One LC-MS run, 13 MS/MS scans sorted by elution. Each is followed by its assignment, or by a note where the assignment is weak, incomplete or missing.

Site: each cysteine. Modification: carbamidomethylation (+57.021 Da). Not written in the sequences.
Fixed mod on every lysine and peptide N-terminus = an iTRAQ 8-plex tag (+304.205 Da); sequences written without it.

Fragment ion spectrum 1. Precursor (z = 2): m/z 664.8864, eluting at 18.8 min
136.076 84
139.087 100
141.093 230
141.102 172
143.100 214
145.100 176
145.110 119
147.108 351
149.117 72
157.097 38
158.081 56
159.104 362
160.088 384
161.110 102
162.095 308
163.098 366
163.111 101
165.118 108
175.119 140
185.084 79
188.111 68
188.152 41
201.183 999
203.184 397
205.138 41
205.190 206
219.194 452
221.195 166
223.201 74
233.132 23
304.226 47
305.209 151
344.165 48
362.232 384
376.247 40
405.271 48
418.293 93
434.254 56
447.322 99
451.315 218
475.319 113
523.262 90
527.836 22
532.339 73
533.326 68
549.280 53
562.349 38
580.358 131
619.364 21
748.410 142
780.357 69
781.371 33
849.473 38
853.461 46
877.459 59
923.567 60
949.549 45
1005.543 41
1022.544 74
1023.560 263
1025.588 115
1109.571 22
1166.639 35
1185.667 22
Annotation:
* 451.315 = y1 +K
* 580.358 = y2 +E
* 853.461 = y5 +GTD
* 362.232 = b1 +G
* 475.319 = b2 +I
* 532.339 = b3 +G
* 748.410 = b5 +TD
* 877.459 = b6 +E
* 562.349 = y2-H2O
* 447.322 = a2
Best match: GIGTDEK picked at isotope +1
Match confidence: about even

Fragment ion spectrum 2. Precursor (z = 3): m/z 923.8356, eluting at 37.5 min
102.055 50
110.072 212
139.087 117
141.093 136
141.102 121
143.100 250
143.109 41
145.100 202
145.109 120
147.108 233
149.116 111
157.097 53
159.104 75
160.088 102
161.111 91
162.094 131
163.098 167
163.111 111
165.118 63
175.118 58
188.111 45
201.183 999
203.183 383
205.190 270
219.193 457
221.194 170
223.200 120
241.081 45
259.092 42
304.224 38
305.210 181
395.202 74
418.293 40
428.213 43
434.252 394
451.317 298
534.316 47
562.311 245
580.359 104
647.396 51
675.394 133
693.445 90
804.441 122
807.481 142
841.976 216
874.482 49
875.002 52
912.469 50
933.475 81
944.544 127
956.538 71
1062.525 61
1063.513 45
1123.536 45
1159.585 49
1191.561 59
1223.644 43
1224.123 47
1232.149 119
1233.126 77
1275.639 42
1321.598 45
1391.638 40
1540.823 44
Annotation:
* 451.317 = y1 +K
* 580.359 = y2 +E
* 693.445 = y3 +L
* 807.481 = y4 +N
* 944.544 = y5 +H
* 434.252 = b1 +E
* 562.311 = b2 +Q
* 675.394 = b3 +L
* 804.441 = b4 +E
* 933.475 = b5 +E
* 1062.525 = b6 +E
* 1191.561 = b7 +E
* 1391.638 = b9 +EA
* 912.469 = b10²⁺ +K
* 534.316 = a2
* 647.396 = a3
* 102.055 = E immonium
* 110.072 = H immonium
* 305.210 = intact tag
Best match: EQLEEEEEAKHNLEK picked at isotope +2
Match confidence: almost certain
Intensity explained: 30%

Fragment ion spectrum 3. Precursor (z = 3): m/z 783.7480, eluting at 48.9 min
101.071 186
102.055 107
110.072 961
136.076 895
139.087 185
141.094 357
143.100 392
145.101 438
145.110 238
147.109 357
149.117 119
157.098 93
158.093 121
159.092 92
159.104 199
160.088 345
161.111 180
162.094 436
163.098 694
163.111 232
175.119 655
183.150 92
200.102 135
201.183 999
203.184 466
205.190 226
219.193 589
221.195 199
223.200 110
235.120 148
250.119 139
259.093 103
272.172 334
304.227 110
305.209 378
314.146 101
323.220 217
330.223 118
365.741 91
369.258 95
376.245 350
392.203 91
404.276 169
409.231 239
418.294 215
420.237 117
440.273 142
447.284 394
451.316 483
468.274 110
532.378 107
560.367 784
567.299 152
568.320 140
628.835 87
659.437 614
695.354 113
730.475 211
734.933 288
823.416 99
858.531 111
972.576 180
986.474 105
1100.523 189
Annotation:
* 175.119 = y1 +R
* 409.231 = y3 +PH
* 567.299 = y5 +GT
* 695.354 = y6 +Q
* 823.416 = y7 +Q
* 986.474 = y8 +Y
* 1100.523 = y9 +N
* 376.245 = b1 +A
* 447.284 = b2 +A
* 560.367 = b3 +L
* 659.437 = b4 +V
* 730.475 = b5 +A
* 858.531 = b6 +Q
* 972.576 = b7 +N
* 158.093 = y1-NH3
* 392.203 = y3-NH3
* 532.378 = a3
* 314.146 = AQN internal
* 101.071 = Q immonium
* 110.072 = H immonium
* 136.076 = Y immonium
Best match: AALVAQNYINYQQGTPHR picked at isotope +1
Match confidence: almost certain
Intensity explained: 38%

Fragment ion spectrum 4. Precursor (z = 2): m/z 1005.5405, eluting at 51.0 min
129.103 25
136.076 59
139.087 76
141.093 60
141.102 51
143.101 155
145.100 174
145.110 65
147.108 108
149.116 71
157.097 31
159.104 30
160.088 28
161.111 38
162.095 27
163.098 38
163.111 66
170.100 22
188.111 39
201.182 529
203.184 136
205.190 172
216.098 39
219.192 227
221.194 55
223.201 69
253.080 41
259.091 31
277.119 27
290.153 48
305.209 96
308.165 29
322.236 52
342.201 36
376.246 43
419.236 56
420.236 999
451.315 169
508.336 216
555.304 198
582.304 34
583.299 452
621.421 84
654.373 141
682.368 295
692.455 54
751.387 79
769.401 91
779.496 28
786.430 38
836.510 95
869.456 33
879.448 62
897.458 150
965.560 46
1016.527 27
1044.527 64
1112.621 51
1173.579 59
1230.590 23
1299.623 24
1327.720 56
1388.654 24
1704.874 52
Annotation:
* 451.315 = y1 +K
* 508.336 = y2 +G
* 621.421 = y3 +L
* 692.455 = y4 +A
* 779.496 = y5 +S
* 836.510 = y6 +G
* 965.560 = y7 +E
* 1112.621 = y8 +F
* 1327.720 = y10 +SQ
* 420.236 = b1 +D
* 583.299 = b2 +Y
* 682.368 = b3 +V
* 769.401 = b4 +S
* 897.458 = b5 +Q
* 1044.527 = b6 +F
* 1173.579 = b7 +E
* 1230.590 = b8 +G
* 1388.654 = b10 +SA
* 751.387 = b4-H2O
* 879.448 = b5-H2O
* 1299.623 = b9-H2O
* 555.304 = a2
* 654.373 = a3
* 1016.527 = a6
* 216.098 = SQ internal
* 277.119 = FE internal
* 136.076 = Y immonium
* 305.209 = intact tag
Best match: DYVSQFEGSALGK picked at isotope +1
Match confidence: almost certain
Intensity explained: 57%

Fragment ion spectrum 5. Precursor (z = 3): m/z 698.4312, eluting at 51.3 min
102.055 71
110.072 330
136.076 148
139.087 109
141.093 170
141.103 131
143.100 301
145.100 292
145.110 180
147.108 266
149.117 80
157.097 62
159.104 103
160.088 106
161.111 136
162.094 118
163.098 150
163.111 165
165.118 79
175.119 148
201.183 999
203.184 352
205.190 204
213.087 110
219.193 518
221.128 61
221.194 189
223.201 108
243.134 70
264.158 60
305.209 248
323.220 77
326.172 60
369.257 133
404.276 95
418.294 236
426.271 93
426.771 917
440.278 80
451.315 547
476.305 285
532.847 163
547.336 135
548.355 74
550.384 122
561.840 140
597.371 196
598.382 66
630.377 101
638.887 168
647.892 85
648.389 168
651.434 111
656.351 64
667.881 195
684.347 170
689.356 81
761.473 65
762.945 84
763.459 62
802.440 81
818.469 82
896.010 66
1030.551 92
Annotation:
* 451.315 = y1 +K
* 550.384 = y2 +V
* 651.434 = y3 +T
* 369.257 = b1²⁺ +K
* 426.771 = b2²⁺ +D
* 476.305 = b3²⁺ +V
* 532.847 = b4²⁺ +L
* 597.371 = b5²⁺ +E
* 647.892 = b6²⁺ +T
* 638.887 = b6-H2O²⁺
* 762.945 = b8-H2O²⁺
* 102.055 = E immonium
* 305.209 = intact tag
* 648.389 = b6²⁺+i
Best match: KDVLETFTVK picked at isotope +1
Match confidence: almost certain
Intensity explained: 30%

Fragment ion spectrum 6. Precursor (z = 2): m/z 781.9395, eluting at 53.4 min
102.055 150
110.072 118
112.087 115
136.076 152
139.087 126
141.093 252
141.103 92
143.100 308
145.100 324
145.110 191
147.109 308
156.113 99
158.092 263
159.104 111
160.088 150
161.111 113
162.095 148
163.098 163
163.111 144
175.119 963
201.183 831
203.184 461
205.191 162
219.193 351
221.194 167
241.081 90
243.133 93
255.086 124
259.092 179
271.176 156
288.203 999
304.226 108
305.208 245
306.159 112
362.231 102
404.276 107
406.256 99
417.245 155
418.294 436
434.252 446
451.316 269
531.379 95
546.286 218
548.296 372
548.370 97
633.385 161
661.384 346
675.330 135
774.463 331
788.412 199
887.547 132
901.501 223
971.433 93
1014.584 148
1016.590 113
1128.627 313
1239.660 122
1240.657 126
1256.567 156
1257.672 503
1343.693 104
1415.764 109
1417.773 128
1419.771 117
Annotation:
* 175.119 = y1 +R
* 288.203 = y2 +L
* 417.245 = y3 +E
* 546.286 = y4 +E
* 675.330 = y5 +E
* 788.412 = y6 +L
* 901.501 = y7 +L
* 1014.584 = y8 +L
* 1128.627 = y9 +N
* 434.252 = b1 +E
* 548.296 = b2 +N
* 661.384 = b3 +L
* 774.463 = b4 +L
* 887.547 = b5 +L
* 1016.590 = b6 +E
* 158.092 = y1-NH3
* 271.176 = y2-NH3
* 406.256 = a1
* 633.385 = a3
* 241.081 = EE-H2O internal
* 243.133 = LE internal
* 259.092 = EE internal
* 102.055 = E immonium
* 112.087 = R-NH3 immonium
Best match: ENLLLEEELR picked at isotope +1
Match confidence: almost certain
Intensity explained: 45%

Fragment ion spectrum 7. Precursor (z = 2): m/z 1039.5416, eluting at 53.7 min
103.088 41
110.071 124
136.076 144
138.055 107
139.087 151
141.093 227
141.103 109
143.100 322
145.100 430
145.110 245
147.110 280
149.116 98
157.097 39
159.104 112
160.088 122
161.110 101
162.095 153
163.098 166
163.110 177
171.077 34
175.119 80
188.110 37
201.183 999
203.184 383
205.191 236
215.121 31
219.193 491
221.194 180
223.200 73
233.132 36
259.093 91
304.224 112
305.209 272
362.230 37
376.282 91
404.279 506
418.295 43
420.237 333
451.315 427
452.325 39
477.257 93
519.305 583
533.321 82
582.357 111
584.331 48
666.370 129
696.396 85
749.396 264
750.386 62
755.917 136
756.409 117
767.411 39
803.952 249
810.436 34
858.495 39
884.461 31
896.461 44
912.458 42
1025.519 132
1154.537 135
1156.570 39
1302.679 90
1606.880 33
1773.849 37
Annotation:
* 451.315 = y1 +K
* 582.357 = y2 +M
* 696.396 = y3 +N
* 810.436 = y4 +N
* 404.279 = b1 +V
* 519.305 = b2 +D
* 666.370 = b3 +F
* 767.411 = b4 +T
* 896.461 = b5 +E
* 1025.519 = b6 +E
* 1154.537 = b7 +E
* 749.396 = b4-H2O
* 376.282 = a1
* 305.209 = intact tag
Best match: VDFTEEEINNMK picked at isotope +1
Match confidence: almost certain
Intensity explained: 28%

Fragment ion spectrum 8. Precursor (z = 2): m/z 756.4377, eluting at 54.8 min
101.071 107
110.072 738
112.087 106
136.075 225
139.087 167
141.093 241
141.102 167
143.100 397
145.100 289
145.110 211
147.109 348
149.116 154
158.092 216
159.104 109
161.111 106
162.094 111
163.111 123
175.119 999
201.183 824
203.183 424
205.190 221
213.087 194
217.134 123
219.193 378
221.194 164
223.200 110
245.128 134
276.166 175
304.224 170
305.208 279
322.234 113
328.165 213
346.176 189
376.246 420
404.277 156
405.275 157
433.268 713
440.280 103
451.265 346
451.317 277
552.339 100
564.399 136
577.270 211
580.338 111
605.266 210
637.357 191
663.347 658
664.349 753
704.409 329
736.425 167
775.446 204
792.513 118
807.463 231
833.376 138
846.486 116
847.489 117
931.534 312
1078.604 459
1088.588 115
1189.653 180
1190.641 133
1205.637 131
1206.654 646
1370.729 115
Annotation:
* 175.119 = y1 +R
* 704.409 = y6
* 775.446 = y7 +A
* 931.534 = y9 +GV
* 1078.604 = y10 +F
* 433.268 = b1 +Q
* 580.338 = b2 +F
* 637.357 = b3 +G
* 736.425 = b4 +V
* 807.463 = b5 +A
* 158.092 = y1-NH3
* 405.275 = a1
* 552.339 = a2
* 328.165 = PFT-H2O internal
* 346.176 = PFT internal
* 101.071 = Q immonium
* 112.087 = R-NH3 immonium
Best match: QFGVAPFTIAR picked at isotope +1
Match confidence: almost certain
Intensity explained: 29%

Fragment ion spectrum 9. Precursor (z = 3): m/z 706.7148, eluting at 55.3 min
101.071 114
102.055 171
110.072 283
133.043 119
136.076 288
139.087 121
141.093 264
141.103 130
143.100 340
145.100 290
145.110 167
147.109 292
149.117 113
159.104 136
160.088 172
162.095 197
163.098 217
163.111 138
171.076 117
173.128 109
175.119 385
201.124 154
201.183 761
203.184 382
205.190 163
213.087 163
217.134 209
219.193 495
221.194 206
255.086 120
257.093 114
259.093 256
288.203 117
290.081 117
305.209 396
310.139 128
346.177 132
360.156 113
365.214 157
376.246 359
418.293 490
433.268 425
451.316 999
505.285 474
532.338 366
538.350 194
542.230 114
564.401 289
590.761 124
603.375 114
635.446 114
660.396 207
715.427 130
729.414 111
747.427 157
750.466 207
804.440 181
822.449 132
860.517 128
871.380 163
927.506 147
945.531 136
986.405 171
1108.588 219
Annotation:
* 451.316 = y1 +K
* 538.350 = y2 +S
* 376.246 = b1 +A
* 505.285 = b2 +E
* 715.427 = b4 +PL
* 945.531 = b6 +ET
* 927.506 = b6-H2O
* 101.071 = Q immonium
* 102.055 = E immonium
* 305.209 = intact tag
Best match: AEPLETFPFDQSK picked at isotope +1
Match confidence: almost certain
Intensity explained: 22%

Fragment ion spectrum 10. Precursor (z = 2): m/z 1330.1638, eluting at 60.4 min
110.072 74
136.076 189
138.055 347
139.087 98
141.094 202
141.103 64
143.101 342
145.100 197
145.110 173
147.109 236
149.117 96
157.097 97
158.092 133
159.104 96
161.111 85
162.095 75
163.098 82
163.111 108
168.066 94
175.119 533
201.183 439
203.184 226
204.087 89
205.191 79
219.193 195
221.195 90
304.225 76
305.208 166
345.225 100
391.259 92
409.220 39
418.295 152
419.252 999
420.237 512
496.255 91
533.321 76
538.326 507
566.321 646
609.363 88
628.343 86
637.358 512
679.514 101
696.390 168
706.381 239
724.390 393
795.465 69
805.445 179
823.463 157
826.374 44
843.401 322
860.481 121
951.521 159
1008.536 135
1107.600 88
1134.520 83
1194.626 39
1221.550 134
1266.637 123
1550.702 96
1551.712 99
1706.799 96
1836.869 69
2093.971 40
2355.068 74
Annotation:
* 175.119 = y1 +R
* 409.220 = y3 +AY
* 496.255 = y4 +S
* 843.401 = y7 +PSY
* 1134.520 = y10 +GSF
* 1221.550 = y11 +S
* 1550.702 = y14 +SLE
* 1706.799 = y16 +GV
* 419.252 = b1 +N
* 566.321 = b2 +F
* 637.358 = b3 +A
* 724.390 = b4 +S
* 823.463 = b5 +V
* 951.521 = b6 +Q
* 1008.536 = b7 +G
* 1107.600 = b8 +V
* 1194.626 = b9 +S
* 158.092 = y1-NH3
* 826.374 = y7-NH3
* 706.381 = b4-H2O
* 805.445 = b5-H2O
* 391.259 = a1
* 538.326 = a2
* 609.363 = a3
* 795.465 = a5
* 157.097 = GV internal
* 136.076 = Y immonium
* 1551.712 = y14+i
Best match: NFASVQGVSLESGSFPSYSAYR picked at isotope +2
Match confidence: almost certain
Intensity explained: 54%

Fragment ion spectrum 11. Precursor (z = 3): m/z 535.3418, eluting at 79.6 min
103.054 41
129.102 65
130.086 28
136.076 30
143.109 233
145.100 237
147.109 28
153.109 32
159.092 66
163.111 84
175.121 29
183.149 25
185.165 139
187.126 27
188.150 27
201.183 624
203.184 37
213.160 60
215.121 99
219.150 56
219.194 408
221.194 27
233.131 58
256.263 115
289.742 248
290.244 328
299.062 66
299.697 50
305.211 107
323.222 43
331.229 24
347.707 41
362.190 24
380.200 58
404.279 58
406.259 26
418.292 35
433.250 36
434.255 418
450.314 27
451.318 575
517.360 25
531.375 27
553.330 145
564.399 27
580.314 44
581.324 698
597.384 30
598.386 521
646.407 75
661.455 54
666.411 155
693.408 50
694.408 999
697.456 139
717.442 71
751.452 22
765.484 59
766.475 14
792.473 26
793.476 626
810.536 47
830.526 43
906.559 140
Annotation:
* 451.318 = y1 +K
* 598.386 = y2 +F
* 299.697 = y2²⁺
* 697.456 = y3 +V
* 810.536 = y4 +L
* 434.255 = b1 +E
* 581.324 = b2 +F
* 694.408 = b3 +L
* 793.476 = b4 +V
* 906.559 = b5 +L
* 406.259 = a1
* 553.330 = a2
* 666.411 = a3
* 765.484 = a4
* 185.165 = LV-CO internal
* 213.160 = LV internal
* 305.211 = intact tag
Best match: EFLVLVFK picked at isotope +1
Match confidence: almost certain
Intensity explained: 56%

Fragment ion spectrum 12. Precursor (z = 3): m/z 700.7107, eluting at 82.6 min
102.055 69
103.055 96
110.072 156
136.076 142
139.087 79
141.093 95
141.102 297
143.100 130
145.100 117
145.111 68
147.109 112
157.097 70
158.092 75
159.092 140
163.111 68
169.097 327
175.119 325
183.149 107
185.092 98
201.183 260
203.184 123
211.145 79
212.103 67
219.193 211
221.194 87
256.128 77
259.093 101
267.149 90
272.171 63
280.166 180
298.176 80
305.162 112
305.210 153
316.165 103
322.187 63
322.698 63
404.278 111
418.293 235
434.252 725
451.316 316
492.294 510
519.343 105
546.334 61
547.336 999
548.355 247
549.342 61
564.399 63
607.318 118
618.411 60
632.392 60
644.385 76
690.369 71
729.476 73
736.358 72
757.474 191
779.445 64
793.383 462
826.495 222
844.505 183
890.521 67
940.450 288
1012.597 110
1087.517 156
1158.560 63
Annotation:
* 175.119 = y1 +R
* 322.187 = y2 +F
* 492.294 = y4 +GI
* 607.318 = y5 +D
* 736.358 = y6 +E
* 793.383 = y7 +G
* 940.450 = y8 +F
* 1087.517 = y9 +F
* 1158.560 = y10 +A
* 434.252 = b1 +E
* 547.336 = b2 +L
* 644.385 = b3 +P
* 757.474 = b4 +L
* 844.505 = b5 +S
* 1012.597 = b7 +PA
* 158.092 = y1-NH3
* 305.162 = y2-NH3
* 826.495 = b5-H2O
* 519.343 = a2
* 729.476 = a4
* 141.102 = PA-CO internal
* 157.097 = SP-CO internal
* 169.097 = PA internal
* 183.149 = LP-CO internal
* 185.092 = SP internal
* 211.145 = LP internal
* 256.128 = SPA internal
* 280.166 = PLS-H2O internal
* 298.176 = PLS internal
* 316.165 = PAF internal
* 102.055 = E immonium
* 305.210 = intact tag
Best match: ELPLSPAFFGEDGIFR picked at isotope +1
Match confidence: almost certain
Intensity explained: 64%

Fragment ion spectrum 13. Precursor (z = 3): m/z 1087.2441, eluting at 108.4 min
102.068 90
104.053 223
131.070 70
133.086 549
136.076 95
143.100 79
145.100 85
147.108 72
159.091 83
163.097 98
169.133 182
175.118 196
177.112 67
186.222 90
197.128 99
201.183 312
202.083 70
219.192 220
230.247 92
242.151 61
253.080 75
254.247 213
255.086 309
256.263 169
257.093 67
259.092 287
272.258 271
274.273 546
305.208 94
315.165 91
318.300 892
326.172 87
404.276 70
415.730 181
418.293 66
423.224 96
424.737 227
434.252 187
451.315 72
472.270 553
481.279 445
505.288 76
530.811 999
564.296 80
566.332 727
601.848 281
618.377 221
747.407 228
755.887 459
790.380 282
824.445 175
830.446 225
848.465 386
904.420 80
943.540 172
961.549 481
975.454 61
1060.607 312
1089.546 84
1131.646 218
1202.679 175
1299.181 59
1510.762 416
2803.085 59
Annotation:
* 175.118 = y1 +R
* 564.296 = y4 +NQF
* 790.380 = y6 +PE
* 904.420 = y7 +N
* 975.454 = y8 +A
* 1510.762 = y13
* 755.887 = y13²⁺
* 434.252 = b1 +E
* 505.288 = b2 +A
* 618.377 = b3 +I
* 747.407 = b4 +E
* 848.465 = b5 +T
* 961.549 = b6 +I
* 1060.607 = b7 +V
* 1131.646 = b8 +A
* 1202.679 = b9 +A
* 830.446 = b5-H2O
* 943.540 = b6-H2O
* 315.165 = SNL internal
* 326.172 = PVE internal
* 423.224 = PPVE internal
* 104.053 = M immonium
* 305.208 = intact tag
Best match: EAIETIVAAMSNLVPPVELANPENQFR picked at isotope +3
Match confidence: almost certain
Intensity explained: 34%

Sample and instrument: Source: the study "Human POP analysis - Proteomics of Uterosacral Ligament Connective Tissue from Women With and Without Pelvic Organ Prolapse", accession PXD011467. Species: Homo sapiens. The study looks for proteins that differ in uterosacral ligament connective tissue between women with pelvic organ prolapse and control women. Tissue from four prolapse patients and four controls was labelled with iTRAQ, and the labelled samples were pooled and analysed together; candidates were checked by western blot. Conditions of this sample: material: uterosacral ligament connective tissue. enzyme=trypsin. Mass spectrometer: Q Exactive.